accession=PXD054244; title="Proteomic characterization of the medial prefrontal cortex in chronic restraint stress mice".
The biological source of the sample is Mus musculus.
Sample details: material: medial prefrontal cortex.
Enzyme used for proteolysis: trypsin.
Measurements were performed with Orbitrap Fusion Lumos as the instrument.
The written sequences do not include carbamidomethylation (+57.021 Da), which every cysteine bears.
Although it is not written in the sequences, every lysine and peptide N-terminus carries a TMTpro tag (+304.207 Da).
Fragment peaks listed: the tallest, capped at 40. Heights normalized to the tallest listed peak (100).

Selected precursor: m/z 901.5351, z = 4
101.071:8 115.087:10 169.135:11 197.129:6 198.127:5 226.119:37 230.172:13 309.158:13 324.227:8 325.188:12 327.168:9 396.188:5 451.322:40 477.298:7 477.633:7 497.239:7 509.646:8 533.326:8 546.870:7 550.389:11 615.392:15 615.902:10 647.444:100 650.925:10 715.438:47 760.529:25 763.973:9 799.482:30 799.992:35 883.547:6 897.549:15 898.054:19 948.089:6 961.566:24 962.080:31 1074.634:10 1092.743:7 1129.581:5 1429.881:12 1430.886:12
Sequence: KLLEHAEPAPVQPQPSSPQTVLPVK - very high, 99%
Modified residues: only the fixed ones
Molecular formula: C146[13C]21H275N35[15N]6O45
Precursor error: +2.6 ppm
Bonds covered: 12 of 24
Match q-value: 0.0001
From protein: Ubiquitin-protein ligase E3B (Ube3b, Q9ES34)
Organism: Mus musculus
Precursor neutral mass: 3602.111 Da
Order taken from the database: K1-E4, P10-V11, P13-V21
Annotated peaks: Imm-Q at 101.07 | int(PV-CO) at 169.14 | int(PV) at 197.13 | int(QP) at 226.12 | int(PQT-H2O) at 309.16 | y3 2+ at 324.23 | int(PVQ) at 325.19 | int(PQT) at 327.17 | y1 at 451.32 | b7 3+ at 477.30 | b7 3+ isotope at 477.63 | int(PQPSS) at 497.24 | b8 3+ at 509.65 | b9 3+ at 533.33 | b4 2+ at 546.87 | y2 at 550.39 | b5 2+ at 615.39 | y3 at 647.44 | b6 2+ at 650.93 | b7 2+ at 715.44 | y4 at 760.53 | b8 2+ at 763.97 | b9 2+ at 799.48 | b11 2+ at 897.55 | b11 2+ isotope at 898.05 | b12 2+ at 961.57 | b4 at 1092.74 | b7 at 1429.88 | b7 isotope at 1430.89